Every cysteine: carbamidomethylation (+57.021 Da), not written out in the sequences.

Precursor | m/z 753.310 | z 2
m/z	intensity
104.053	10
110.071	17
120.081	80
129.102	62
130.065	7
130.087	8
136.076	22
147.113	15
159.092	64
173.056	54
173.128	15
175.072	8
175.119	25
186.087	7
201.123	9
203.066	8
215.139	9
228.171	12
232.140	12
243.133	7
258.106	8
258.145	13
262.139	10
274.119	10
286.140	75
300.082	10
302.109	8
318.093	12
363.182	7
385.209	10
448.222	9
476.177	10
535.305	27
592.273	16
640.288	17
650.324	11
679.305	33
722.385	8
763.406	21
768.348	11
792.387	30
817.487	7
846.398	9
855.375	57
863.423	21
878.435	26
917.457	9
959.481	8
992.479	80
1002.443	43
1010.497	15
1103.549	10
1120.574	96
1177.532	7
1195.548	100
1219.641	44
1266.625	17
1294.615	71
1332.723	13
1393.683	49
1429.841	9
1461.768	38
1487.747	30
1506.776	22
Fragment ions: y1 +R at 175.12, y2 +G at 232.14, y3 +M at 363.18, y5 +NY at 640.29, y6 +Q at 768.35, y7 +S at 855.38, y8 +F at 1002.44, b2 +DS at 203.07, b3 +D at 318.09, b3-H2O at 300.08, a2 at 175.07, imm. M at 104.05, imm. F at 120.08, imm. Y at 136.08, imm. W at 159.09
Candidates, best first:
1. DSDWFSQNYMGR | 99%
Calculated mass: 1504.6041 Da | Matched intensity: 24% | Cleavages seen: 9 of 11 | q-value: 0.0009 | Neutral mass: 1504.605 Da | Peptide ends: one end was not made by the enzyme | Order not shown by the fragments: D1-S2, N8-Y9

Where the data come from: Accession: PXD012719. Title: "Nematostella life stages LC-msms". This one is from Nematostella vectensis. Cleavage enzyme: trypsin. Which instrument? Q Exactive. Peaks come from MaxQuant's processed lists, in which most multiply charged fragments are given as 1+.